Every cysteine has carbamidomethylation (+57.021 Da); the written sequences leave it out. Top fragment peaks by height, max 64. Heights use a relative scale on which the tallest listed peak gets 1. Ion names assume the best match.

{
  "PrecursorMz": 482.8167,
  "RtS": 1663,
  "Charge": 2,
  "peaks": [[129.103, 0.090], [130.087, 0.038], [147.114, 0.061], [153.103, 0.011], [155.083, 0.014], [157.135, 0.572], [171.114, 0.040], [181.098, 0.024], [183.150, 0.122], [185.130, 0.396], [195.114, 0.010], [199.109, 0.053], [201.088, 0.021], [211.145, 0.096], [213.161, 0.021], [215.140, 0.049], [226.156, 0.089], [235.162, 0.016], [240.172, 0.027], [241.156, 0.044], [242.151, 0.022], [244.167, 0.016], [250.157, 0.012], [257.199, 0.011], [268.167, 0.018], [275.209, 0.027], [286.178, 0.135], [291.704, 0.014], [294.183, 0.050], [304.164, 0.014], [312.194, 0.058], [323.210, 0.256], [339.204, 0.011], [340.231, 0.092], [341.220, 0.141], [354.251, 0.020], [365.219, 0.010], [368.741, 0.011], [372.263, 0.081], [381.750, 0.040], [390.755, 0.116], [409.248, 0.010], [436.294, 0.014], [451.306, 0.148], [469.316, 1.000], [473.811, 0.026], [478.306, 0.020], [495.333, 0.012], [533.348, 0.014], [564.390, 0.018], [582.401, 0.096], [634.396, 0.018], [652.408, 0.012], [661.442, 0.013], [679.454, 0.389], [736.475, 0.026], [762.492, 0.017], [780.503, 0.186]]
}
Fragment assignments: 147.114 y1; 275.209 y2; 372.263 y3; 469.316 y4; 235.162 y4 2+; 582.401 y5; 291.704 y5 2+; 679.454 y6; 340.231 y6 2+; 780.503 y7; 390.755 y7 2+; 185.130 b2; 286.178 b3; 129.103 y1-H2O; 130.087 y1-NH3; 257.199 y2-H2O; 354.251 y3-H2O; 451.306 y4-H2O; 762.492 y7-H2O; 381.750 y7-H2O 2+; 268.167 b3-H2O; 365.219 b4-H2O; 478.306 b5-H2O; 157.135 a2; 473.811 precursor-H2O 2+; 171.114 internal TP-CO; 181.098 internal TP-H2O; 183.150 internal PL-CO; 195.114 internal PP; 199.109 internal TP; 211.145 internal PL; 215.140 internal IT; 226.156 internal PK; 294.183 internal ITP-H2O; 312.194 internal ITP; 323.210 internal PPK; 409.248 internal TPLP; 436.294 internal LPPK; 533.348 internal PLPPK
Best candidate: AITPLPPKK 99%
Elemental formula: C46H81N11O11
Explained intensity: 91%
Cleavages seen: 7 of 8
Protein: Mimecan (OGN, P20774)
Position in protein: 78-86
Order not fixed by the main ion series: A1-I2

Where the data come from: Organism: Homo sapiens. Peptides were fragmented with HCD.